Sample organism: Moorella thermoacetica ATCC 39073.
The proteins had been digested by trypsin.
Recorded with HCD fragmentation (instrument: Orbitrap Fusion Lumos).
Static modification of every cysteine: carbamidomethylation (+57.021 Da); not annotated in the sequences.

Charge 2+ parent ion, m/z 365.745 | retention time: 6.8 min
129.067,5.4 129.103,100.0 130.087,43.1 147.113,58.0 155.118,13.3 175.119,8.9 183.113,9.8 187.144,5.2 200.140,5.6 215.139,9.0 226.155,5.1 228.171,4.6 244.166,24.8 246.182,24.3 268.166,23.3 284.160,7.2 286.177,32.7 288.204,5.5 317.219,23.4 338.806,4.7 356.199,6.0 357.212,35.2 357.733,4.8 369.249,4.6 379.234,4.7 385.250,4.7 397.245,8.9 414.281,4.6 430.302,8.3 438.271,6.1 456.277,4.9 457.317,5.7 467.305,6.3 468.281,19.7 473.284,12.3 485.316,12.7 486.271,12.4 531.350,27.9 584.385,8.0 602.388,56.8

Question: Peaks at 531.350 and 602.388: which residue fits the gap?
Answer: The gap equals 71.038 and corresponds to alanine (A), which has a residue mass of 71.037.

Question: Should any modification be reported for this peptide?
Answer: No modification to report.

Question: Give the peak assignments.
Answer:
* 147.113 = y1 +K
* 246.182 = y2 +V
* 317.219 = y3 +A
* 430.302 = y4 +I
* 531.350 = y5 +T
* 602.388 = y6 +A
* 200.140 = b2 +KA
* 129.103 = y1-18
* 130.087 = y1-17
* 228.171 = y2-18
* 183.113 = b2-17
* 284.160 = b3-17
* 397.245 = b4-17
* 468.281 = b5-17
* 187.144 = int. TI-28
* 215.139 = int. TI
* 268.166 = int. ATI-18
* 286.177 = int. ATI
* 357.212 = int. ATIA

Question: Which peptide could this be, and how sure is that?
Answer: KATIAVK
How sure: firm, 99%

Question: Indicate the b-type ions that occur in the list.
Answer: b2.

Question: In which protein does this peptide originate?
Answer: Elongation factor G (fusA, Q2RFP4), residues 246 to 252 (other genes whose proteins hold it: 1).

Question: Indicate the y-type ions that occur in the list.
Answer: y1, y2, y3, y4, y5 and y6.

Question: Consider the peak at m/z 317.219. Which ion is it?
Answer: The m/z 317.219 peak is y3, meaning the last 3 residues (AVK), charge 1+.